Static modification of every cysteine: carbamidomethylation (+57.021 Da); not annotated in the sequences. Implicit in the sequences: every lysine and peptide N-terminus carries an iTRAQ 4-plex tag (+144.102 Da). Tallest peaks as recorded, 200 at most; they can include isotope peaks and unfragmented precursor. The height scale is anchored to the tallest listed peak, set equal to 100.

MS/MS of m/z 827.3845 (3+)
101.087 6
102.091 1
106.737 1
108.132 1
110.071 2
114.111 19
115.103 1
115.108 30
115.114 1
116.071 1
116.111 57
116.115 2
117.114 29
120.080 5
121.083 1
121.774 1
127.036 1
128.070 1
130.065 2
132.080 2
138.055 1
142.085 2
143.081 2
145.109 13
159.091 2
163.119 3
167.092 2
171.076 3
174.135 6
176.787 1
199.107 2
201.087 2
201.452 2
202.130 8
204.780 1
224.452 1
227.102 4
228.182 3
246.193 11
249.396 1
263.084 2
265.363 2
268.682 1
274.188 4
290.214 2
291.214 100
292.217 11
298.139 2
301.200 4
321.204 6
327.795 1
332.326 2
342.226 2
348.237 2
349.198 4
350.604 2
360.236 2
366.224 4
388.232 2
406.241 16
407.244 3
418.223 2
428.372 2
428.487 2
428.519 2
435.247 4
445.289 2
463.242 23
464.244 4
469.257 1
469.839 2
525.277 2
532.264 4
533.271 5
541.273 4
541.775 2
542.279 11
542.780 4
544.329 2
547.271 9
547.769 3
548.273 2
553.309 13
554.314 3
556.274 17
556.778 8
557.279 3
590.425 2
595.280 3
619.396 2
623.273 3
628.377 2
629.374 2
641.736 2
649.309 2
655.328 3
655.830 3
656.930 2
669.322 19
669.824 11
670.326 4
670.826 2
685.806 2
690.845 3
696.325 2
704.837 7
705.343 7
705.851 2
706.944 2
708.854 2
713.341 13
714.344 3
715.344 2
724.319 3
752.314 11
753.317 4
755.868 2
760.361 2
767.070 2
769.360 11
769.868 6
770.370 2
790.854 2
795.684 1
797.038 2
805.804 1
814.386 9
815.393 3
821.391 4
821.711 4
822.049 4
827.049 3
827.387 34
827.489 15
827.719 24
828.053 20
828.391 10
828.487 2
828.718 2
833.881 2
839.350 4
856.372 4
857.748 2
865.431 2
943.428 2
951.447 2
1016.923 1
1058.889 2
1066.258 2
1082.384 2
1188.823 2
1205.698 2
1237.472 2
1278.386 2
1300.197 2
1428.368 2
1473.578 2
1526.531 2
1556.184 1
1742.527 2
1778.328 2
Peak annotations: 291.214 is y1 +K, 406.241 is y2 +D, 553.309 is y3 +F, 713.341 is y4 +C, 814.386 is y5 +T, 943.428 is y6 +E, 202.130 is b1 +G, 349.198 is b2 +F, 463.242 is b3 +N, 623.273 is b4 +C, 752.314 is b5 +E, 839.350 is b6 +S, 556.274 is b7^2 +K, 669.322 is b9^2 +PE, 704.837 is b10^2 +A, 769.360 is b11^2 +E, 833.881 is b12^2 +E, 274.188 is y1-NH3, 388.232 is y2-H2O, 547.271 is b7-H2O^2, 760.361 is b11-H2O^2, 174.135 is a1, 321.204 is a2, 435.247 is a3, 595.280 is a4, 724.319 is a5, 821.711 is p-NH3^3, 827.387 is p^3, 199.107 is PE-CO internal, 201.087 is EA internal, 227.102 is PE internal, 298.139 is PEA internal, 342.226 is SK-H2O internal, 360.236 is SK internal, 649.309 is CESK internal, 120.080 is imm F, 145.109 is tag ion, 114.111 is tag reporter, 115.103 is tag reporter, 115.108 is tag reporter, 115.114 is tag reporter, 116.111 is tag reporter, 116.115 is tag reporter, 117.114 is tag reporter, 121.083 is imm F+i, 292.217 is y1+i, 407.244 is y2+i, 464.244 is b3+i, 547.769 is b7-H2O^2+i, 548.273 is b7-H2O^2+2i, 554.314 is y3+i, 556.778 is b7^2+i, 557.279 is b7^2+2i, 669.824 is b9^2+i, 670.326 is b9^2+2i, 670.826 is b9^2+3i, 705.343 is b10^2+i, 714.344 is y4+i, 715.344 is y4+2i, 753.317 is b5+i, 769.868 is b11^2+i, 770.370 is b11^2+2i, 815.393 is y5+i, 822.049 is p-NH3^3+i, 827.719 is p^3+i, 828.053 is p^3+2i, 828.391 is p^3+3i
Putative peptide: GFNCESKPEAEETCFDK [near certain, 99%]
Mods: only the fixed ones; Formula: C97[13C]9H162N25[15N]3O36S2; Backbone bonds with an ion: 15 of 16; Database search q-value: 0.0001; Order not fixed by the main ion series: P8-E9

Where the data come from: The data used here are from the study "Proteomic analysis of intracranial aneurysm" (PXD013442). The sample was prepared from Homo sapiens. The proteins underwent trypsin digestion. Mass spectrometer LTQ Orbitrap, fragmentation HCD.